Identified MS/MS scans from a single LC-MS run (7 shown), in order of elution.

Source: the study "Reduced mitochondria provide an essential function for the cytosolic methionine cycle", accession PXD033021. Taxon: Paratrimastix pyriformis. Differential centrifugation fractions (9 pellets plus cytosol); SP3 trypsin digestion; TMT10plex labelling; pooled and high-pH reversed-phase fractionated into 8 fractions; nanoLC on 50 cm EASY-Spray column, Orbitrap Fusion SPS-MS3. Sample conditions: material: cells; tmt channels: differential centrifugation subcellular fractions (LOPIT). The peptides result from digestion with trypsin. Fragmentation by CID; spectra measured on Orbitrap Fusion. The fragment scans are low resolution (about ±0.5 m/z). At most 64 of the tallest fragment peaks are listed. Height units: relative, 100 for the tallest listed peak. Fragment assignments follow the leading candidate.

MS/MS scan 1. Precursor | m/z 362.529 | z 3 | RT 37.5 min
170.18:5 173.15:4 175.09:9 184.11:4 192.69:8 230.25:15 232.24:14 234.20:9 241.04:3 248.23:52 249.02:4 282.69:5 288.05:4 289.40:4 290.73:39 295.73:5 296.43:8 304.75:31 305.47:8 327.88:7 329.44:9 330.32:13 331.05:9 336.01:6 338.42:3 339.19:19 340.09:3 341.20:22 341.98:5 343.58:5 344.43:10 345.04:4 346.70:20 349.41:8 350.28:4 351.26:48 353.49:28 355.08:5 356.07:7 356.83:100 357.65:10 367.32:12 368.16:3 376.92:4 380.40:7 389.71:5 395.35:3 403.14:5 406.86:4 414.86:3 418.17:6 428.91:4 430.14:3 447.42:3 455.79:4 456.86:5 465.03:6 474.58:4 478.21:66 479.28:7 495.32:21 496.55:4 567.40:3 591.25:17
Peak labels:
356.83 precursor-H2O(3+)
478.21 y4
248.23 b2(2+)
304.75 b3(2+)
495.32 b2
339.19 a1
591.25 y5
232.24 y2
367.32 b1
175.09 y1
296.43 y5(2+)
479.28 y4 iso1
368.16 b1 iso1
Leading candidate: [+229.1629]-HQLDMGR - probable
Modified residues: a TMT 6/10/11-plex tag on the N-terminus
Source protein: RPGR-interacting protein 1 first C2 domain-containing protein (PAPYR_9479, A0ABQ8UCB3)
Location: 299-305
Neutral mass: 1084.565 Da

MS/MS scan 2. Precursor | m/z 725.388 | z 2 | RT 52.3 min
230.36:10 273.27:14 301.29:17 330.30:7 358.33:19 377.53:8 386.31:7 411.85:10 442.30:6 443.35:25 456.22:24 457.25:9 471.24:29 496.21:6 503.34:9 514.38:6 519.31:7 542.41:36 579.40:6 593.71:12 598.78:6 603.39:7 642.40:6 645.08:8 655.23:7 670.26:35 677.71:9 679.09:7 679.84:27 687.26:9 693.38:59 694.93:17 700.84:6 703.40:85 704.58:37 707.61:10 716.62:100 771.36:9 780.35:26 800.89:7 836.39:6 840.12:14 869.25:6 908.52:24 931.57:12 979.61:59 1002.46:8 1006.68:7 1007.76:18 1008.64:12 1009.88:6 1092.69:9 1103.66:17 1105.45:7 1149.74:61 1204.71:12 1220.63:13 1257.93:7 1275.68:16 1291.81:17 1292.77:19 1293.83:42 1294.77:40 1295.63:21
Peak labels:
716.62 precursor-H2O(2+)
1149.74 y11
979.61 y9
542.41 b4
471.24 b3
780.35 y7
443.35 a3
908.52 y8
358.33 b2
1103.66 b9
301.29 b1
1275.68 b11
273.27 a1
1204.71 b10
931.57 b7
1092.69 y10
1002.46 b8
519.31 y5
514.38 a4
642.40 a5
Leading candidate: [+229.1629]-AGLAQTC[+57.0215]ATTAR - confident
Modified residues: a TMT 6/10/11-plex tag on the N-terminus and carbamidomethylation on C7
Source protein: Uncharacterized protein (PAPYR_2646, A0ABQ8URV2)
Location: 66-77
Neutral mass: 1448.761 Da

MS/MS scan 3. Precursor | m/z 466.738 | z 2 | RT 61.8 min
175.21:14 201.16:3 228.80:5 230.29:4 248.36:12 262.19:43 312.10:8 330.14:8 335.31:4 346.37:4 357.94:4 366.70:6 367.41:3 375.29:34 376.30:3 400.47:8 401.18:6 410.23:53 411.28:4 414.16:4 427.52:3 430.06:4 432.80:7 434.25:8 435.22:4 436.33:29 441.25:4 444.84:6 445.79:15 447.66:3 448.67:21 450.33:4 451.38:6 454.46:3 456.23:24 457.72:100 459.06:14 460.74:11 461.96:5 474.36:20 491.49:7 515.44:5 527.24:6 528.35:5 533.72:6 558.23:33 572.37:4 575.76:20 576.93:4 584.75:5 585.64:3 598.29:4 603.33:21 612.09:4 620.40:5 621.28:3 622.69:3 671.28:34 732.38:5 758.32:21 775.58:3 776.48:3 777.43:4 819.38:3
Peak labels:
457.72 precursor-H2O(2+)
410.23 y7(2+)
262.19 y2
671.28 b6
375.29 y3
558.23 b5
456.23 y4-H2O
758.32 b7
603.33 y5
474.36 y4
459.06 b4
175.21 y1
312.10 b3-H2O
330.14 b3
732.38 y6
441.25 b4-H2O
819.38 y7
201.16 b2
376.30 y3 iso1
Leading candidate: [+42.0106]-ASEEVISR - confident
Modified residues: acetylation on the N-terminus
Source protein: Importin subunit alpha (PAPYR_3162, A0ABQ8UMY3)
Location: 2-9
Neutral mass: 931.461 Da

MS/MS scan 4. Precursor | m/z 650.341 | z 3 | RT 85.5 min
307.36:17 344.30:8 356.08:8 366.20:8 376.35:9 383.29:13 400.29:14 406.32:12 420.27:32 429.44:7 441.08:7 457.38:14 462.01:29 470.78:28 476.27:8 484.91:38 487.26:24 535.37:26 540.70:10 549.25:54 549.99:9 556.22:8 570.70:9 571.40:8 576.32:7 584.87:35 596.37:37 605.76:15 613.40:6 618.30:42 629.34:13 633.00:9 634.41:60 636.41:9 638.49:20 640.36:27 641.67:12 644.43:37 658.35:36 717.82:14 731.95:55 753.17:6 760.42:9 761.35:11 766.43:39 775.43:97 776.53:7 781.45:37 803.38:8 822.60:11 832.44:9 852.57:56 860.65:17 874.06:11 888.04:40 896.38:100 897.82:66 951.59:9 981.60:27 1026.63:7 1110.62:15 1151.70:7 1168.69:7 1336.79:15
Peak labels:
775.43 b11(2+)
634.41 y5
852.57 y7
731.95 b10(2+)
549.25 b7(2+)
888.04 b13(2+)
766.43 b11-H2O(2+)
484.91 b6(2+)
781.45 y6
644.43 precursor-H2O(3+)
658.35 b9(2+)
584.87 b8(2+)
420.27 b5(2+)
981.60 y8
487.26 y4
307.36 b3(2+)
1336.79 y11
1110.62 y9
400.29 y3
457.38 b2
383.29 y3-NH3
822.60 b5-NH3
951.59 b6-NH3
344.30 b1
356.08 b4(2+)
803.38 y13(2+)
556.22 y9(2+)
429.44 a2
1168.69 b8
1151.70 b8-NH3
613.40 b3
Leading candidate: [+229.1629]-NIRPEEEAFFSPQR - confident
Modified residues: a TMT 6/10/11-plex tag on the N-terminus
Source protein: VPS13-like middle region domain-containing protein (PAPYR_8520, A0ABQ8UDX8)
Location: 1587-1600
Neutral mass: 1948.001 Da

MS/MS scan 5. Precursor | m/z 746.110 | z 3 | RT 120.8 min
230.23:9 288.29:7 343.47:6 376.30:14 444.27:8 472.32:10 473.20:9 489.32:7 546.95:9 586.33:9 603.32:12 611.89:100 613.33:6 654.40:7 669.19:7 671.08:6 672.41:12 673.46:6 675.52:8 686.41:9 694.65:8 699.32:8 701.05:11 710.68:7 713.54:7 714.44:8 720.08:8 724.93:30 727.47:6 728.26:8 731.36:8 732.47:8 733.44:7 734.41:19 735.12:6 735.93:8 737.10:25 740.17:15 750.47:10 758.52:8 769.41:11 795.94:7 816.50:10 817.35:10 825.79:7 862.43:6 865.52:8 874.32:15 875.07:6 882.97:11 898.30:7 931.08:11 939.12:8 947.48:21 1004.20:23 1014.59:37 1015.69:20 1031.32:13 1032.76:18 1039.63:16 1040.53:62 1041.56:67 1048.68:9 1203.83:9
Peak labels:
611.89 y6(2+)
1014.59 b7
947.48 y12(2+)
1015.69 b7 iso1
740.17 precursor-H2O(3+)
376.30 y1
882.97 y11(2+)
931.08 b12(2+)
769.41 b5-NH3 or y9(2+)
472.32 b2
750.47 y4
586.33 b3
686.41 b8(2+)
865.52 y5
444.27 a2
758.52 a5
699.32 b4
489.32 y2
735.12 b9-H2O(2+)
Leading candidate: [+229.1629]-LENLSLDK[+229.1629]DFNLK[+229.1629] - confident
Modified residues: a TMT 6/10/11-plex tag on the N-terminus, a TMT 6/10/11-plex tag on K8 and a TMT 6/10/11-plex tag on K13
Source protein: Calcium/calmodulin-dependent protein kinase type IV (PAPYR_6909, A0ABQ8UE48)
Location: 134-146
Neutral mass: 2235.308 Da

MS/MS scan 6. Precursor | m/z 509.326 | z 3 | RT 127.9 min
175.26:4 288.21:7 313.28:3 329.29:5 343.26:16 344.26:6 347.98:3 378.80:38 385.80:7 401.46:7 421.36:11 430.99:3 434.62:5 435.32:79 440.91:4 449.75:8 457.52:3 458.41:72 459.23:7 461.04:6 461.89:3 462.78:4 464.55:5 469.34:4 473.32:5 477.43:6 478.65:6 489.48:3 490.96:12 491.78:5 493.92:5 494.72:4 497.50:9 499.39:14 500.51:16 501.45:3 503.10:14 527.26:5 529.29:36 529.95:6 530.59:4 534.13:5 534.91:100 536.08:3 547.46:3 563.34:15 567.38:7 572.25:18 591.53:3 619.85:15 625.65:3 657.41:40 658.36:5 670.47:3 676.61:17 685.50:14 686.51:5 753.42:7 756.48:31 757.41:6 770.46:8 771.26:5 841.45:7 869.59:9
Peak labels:
435.32 b6(2+)
458.41 y4
657.41 y6
378.80 b5(2+)
529.29 y5
756.48 b5
572.25 b3
676.61 b11(2+)
343.26 b4(2+)
563.34 b9(2+)
619.85 b10(2+)
499.39 b7(2+)
685.50 b4
421.36 y8(2+)
869.59 b6
770.46 y7
841.45 y8
288.21 y2
385.80 y7(2+)
757.41 b5 iso1
329.29 y6(2+)
686.51 b4 iso1
658.36 y6 iso1
175.26 y1
Leading candidate: [+229.1629]-TQLLALQAGLLR - confident
Modified residues: a TMT 6/10/11-plex tag on the N-terminus
Source protein: Nucleolar pre-ribosomal-associated protein 1 (PAPYR_2787, A0ABQ8UR54)
Location: 842-853
Neutral mass: 1524.956 Da

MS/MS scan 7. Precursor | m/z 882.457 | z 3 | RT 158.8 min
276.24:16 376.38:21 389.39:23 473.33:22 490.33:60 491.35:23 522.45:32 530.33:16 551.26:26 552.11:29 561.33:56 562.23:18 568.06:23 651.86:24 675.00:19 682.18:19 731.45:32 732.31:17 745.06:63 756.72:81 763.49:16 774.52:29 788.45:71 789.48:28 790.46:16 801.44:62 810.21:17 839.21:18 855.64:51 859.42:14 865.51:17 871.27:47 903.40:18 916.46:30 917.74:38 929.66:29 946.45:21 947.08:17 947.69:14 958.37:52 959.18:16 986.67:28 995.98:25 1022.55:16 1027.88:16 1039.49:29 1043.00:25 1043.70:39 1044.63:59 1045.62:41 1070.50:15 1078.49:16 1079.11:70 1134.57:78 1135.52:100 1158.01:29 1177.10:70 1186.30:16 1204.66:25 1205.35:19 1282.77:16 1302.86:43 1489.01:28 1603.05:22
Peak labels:
756.72 y14(2+)
1134.57 b7
788.45 y8
745.06 b10(2+)
801.44 b11(2+)
490.33 y4
1044.63 y10
561.33 y5
958.37 b14(2+)
1045.62 y10 iso1
731.45 y7
916.46 y9
774.52 b4
929.66 b13(2+)
986.67 b15(2+)
789.48 y8 iso1
651.86 b9(2+)
389.39 y3
491.35 y4 iso1
473.33 y4-NH3
903.40 b5
562.23 y5 iso1
732.31 y7 iso1
865.51 b12(2+)
1078.49 b17(2+)
276.24 y2
Leading candidate: [+229.1629]-WQMVEC[+57.0215]APAWLQQGGLATLTR - confident
Modified residues: a TMT 6/10/11-plex tag on the N-terminus and carbamidomethylation on C6
Source protein: 2'-5' RNA ligase (PAPYR_8858, A0ABQ8UF59)
Location: 256-276
Neutral mass: 2644.349 Da